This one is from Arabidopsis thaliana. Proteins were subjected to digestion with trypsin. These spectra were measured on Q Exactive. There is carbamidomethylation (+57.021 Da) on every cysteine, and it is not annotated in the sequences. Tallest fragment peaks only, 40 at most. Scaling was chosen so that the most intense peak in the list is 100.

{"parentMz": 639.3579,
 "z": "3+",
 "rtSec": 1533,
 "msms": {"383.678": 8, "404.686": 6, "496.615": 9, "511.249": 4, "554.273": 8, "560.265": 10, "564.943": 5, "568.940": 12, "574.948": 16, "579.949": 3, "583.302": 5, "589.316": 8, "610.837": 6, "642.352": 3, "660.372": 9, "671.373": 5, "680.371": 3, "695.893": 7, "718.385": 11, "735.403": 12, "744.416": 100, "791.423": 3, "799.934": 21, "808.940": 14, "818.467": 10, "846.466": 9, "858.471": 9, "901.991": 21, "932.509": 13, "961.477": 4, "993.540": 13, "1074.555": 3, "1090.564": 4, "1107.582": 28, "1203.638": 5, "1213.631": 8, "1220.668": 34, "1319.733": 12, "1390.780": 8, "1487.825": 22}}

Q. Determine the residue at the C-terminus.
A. The residue is lysine (K).

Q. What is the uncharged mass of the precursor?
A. With 1.00728 as the proton mass, (m/z − 1.00728) × 3 = 1915.052 Da.

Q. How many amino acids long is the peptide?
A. Length: 17 residues.

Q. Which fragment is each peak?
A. y(7) at 846.466 | y(8) at 993.540 | y(9) at 1107.582 | y(10) at 1220.668 | y(10)^2+ at 610.837 | y(11) at 1319.733 | y(11)^2+ at 660.372 | y(12) at 1390.780 | y(12)^2+ at 695.893 | y(13) at 1487.825 | y(13)^2+ at 744.416 | y(14)^2+ at 808.940 | y(15)^2+ at 858.471 | y(16)^2+ at 901.991 | y(9)-NH3 at 1090.564 | y(10)-NH3 at 1203.638 | y(13)-H2O^2+ at 735.403 | y(14)-H2O^2+ at 799.934

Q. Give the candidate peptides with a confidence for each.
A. ISVEPAVLNFKEANEKK 99%

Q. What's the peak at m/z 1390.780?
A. m/z 1390.780 is y(12): the last 12 residues (AVLNFKEANEKK), charge 1+.